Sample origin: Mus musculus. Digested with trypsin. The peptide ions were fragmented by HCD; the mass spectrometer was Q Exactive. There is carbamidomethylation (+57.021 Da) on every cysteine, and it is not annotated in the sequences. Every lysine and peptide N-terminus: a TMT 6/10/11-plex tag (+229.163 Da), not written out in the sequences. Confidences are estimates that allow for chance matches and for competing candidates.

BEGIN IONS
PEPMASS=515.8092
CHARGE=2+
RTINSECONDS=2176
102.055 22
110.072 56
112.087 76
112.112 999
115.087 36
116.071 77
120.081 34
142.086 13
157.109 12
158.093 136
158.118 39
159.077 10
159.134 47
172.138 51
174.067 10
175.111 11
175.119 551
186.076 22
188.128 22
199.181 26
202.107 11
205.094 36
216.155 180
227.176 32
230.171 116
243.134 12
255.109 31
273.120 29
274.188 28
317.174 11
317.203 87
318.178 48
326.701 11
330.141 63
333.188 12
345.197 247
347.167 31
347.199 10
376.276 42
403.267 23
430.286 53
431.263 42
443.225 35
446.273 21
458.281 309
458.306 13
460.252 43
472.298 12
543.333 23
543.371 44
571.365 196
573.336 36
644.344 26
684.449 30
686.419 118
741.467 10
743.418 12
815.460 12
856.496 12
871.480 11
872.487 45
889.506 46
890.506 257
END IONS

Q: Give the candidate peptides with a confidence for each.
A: DILLGDR
Posterior probability: 99%
Other candidates: none found

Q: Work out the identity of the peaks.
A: 175.119 -> y1, 458.281 -> b2, 345.197 -> b1, 571.365 -> b3, 158.093 -> y1-NH3, 686.419 -> y6, 230.171 -> cleaved tag, 317.203 -> a1, 112.087 -> R-NH3 immonium, 330.141 -> y3-NH3, 430.286 -> a2, 543.371 -> a3, 460.252 -> y4, 573.336 -> y5, 443.225 -> y4-NH3, 227.176 -> internal IL, 347.167 -> y3, 684.449 -> b4, 273.120 -> y2-NH3, 199.181 -> internal IL-CO, 856.496 -> b6, 157.109 -> y1-H2O, 741.467 -> b5

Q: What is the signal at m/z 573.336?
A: m/z 573.336, ion y5, the last 5 residues (LLGDR), charge 1+.